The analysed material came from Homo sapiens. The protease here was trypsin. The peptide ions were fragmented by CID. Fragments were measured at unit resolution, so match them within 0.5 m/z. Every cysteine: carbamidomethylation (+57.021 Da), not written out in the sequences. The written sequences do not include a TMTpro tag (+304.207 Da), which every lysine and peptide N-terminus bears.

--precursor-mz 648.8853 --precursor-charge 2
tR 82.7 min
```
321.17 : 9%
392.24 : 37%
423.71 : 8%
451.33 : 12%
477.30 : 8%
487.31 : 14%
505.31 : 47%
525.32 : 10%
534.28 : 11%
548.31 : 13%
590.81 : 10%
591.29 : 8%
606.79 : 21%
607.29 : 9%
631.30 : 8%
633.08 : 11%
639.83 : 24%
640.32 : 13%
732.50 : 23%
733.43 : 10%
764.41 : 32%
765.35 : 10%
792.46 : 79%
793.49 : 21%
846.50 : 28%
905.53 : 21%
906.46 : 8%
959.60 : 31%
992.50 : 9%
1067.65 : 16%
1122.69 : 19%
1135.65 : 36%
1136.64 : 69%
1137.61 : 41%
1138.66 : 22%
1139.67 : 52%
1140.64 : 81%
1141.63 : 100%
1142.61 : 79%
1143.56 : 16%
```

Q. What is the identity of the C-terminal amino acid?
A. Arginine, i.e. R.

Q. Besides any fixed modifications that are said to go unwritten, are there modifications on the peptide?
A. The answer is no.

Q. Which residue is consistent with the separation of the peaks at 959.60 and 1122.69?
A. The step is 163.09; tyrosine (Y) has residue mass 163.06 and matches it.

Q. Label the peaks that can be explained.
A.
* 451.33 = y(3)
* 792.46 = y(6)
* 905.53 = y(7)
* 392.24 = b(1)
* 505.31 = b(2)
* 846.50 = b(5)
* 959.60 = b(6)
* 1122.69 = b(7)
* 321.17 = y(2)-NH3
* 487.31 = b(2)-H2O
* 477.30 = a(2)
* 639.83 = parent-H2O^2
* 793.49 = y(6) iso1
* 906.46 = y(7) iso1

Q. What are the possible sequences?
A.
1. SLPPFIYR	almost certain, 98%

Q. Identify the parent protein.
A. Zinc finger CCHC domain-containing protein 8 (ZCCHC8, Q6NZY4), residues 305 to 312.